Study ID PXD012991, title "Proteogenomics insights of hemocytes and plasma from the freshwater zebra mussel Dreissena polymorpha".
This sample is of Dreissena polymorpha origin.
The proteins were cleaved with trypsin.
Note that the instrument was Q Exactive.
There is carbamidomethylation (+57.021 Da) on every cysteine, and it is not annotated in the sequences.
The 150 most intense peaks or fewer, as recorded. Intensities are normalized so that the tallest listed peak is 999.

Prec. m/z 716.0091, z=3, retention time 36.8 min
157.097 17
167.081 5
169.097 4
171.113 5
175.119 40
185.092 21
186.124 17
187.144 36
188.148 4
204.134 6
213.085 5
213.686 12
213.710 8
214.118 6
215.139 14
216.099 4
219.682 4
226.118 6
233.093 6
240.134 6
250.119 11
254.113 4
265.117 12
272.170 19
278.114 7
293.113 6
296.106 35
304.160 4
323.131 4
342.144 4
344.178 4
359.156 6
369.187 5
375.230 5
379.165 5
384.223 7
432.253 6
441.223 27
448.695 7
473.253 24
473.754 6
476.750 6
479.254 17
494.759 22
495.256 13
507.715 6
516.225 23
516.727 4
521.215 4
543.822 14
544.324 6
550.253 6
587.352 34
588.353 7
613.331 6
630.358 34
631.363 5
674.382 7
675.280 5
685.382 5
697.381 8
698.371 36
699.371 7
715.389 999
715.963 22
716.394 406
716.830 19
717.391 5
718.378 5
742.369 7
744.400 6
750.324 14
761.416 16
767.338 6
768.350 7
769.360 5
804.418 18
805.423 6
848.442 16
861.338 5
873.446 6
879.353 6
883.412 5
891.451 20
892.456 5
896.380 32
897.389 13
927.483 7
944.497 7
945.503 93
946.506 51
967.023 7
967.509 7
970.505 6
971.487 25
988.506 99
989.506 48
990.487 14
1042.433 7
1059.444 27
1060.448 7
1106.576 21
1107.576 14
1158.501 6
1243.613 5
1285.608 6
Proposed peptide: YEKEMTNYVPSSSPTGK[+43.0058]GK, 90%
Modifications: carbamylation on K17 | Precursor mass error: +0.3 ppm | Matched intensity: 18% | Protein's organism: Dreissena polymorpha | Measured neutral mass: 2145.005 Da
Fragment ions: 186.124: y2-H2O; 204.134: y2; 265.117: a2; 293.113: b2; 359.156: internal-PSSS; 375.230: y3; 432.253: y4; 448.695: b7²⁺; 494.759: y10²⁺; 495.256: y10²⁺ 13C; 521.215: b8-H2O²⁺; 550.253: b4; 613.331: y6-NH3; 630.358: y6; 631.363: y6 13C; 750.324: b13-NH3²⁺; 804.418: y8; 805.423: y8 13C; 873.446: y9-H2O; 879.353: b7-NH3; 891.451: y9; 892.456: y9 13C; 896.380: b7; 897.389: b7 13C; 970.505: y10-H2O; 971.487: y10-NH3; 988.506: y10; 989.506: y10 13C; 1042.433: b8-NH3; 1059.444: b8; 1060.448: b8 13C; 1158.501: b9